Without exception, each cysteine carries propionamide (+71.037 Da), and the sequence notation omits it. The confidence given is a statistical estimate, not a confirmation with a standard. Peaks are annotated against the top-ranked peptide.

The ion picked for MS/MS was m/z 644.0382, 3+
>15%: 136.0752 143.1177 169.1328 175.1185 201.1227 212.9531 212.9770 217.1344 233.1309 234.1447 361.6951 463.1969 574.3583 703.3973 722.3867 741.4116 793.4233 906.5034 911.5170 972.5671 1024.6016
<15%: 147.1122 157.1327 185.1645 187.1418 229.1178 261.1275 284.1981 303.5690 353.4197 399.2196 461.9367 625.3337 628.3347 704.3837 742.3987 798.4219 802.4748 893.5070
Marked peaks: 722.3867: y5; 793.4233: y6; 361.6951: y5++; 911.5170: b9; 463.1969: internal PFW(+31.99); 741.4116: b7; 143.1177: a2; 906.5034: y7; 1024.6016: b10; 284.1981: b3; 893.5070: b9-H2O; 147.1122: y1; 628.3347: b6; 625.3337: y4
Best match: IGLNETLLGIIAPFW(+31.99)LK (prob. 0.85)
Modifications: dioxidation on W15
Formula: C93H148N20O24
Error: -2.5 ppm
Matched intensity: 51%
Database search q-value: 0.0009
Neutral mass: 1929.093 Da

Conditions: organism=Bos taurus. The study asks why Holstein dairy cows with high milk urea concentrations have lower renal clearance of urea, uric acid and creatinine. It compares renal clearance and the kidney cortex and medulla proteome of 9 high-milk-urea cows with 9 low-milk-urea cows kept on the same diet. The sample: strain: German Holstein; material: kidney cortex and medulla; medium: total mixed ration, 15% crude protein. Enzymatic digestion was performed using trypsin. MS used: Q Exactive HF.